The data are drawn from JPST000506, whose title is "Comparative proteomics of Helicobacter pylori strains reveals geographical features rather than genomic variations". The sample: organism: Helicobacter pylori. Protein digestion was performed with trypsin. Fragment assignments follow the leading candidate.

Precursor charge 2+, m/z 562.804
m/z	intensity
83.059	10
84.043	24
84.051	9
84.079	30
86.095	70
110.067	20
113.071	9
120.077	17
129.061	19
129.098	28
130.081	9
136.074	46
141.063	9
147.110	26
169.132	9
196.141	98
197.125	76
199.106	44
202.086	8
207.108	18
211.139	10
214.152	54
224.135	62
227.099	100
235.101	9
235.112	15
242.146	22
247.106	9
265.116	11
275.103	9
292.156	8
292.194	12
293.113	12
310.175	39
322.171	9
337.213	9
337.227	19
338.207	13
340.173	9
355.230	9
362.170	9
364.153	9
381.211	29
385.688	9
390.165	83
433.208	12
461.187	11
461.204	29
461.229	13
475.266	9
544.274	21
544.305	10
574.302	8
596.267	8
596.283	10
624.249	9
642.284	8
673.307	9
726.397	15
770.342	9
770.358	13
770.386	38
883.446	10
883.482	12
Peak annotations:
immonium E-18: 84.043
immonium K-17: 84.079
immonium L/I: 86.095
y1-18: 129.098
y1-17: 130.081
immonium Y: 136.074
y1: 147.110
a2: 214.152
b2-18: 224.135
b2: 242.146
y2: 310.175
b3-18: 337.227
b3-17: 338.207
b3: 355.230
y3: 381.211
y6^2: 385.688
internal PEY: 390.165
y7-18^2: 433.208
internal PEYA: 461.204
y4: 544.274
y5: 673.307
b6-18: 726.397
y6: 770.358
y7: 883.446
Candidates, best first:
* QLLPEYAYK - almost certain
Modifications: none | Calculated mass: 1123.5914 Da | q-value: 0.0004 | Measured neutral mass: 1123.593 Da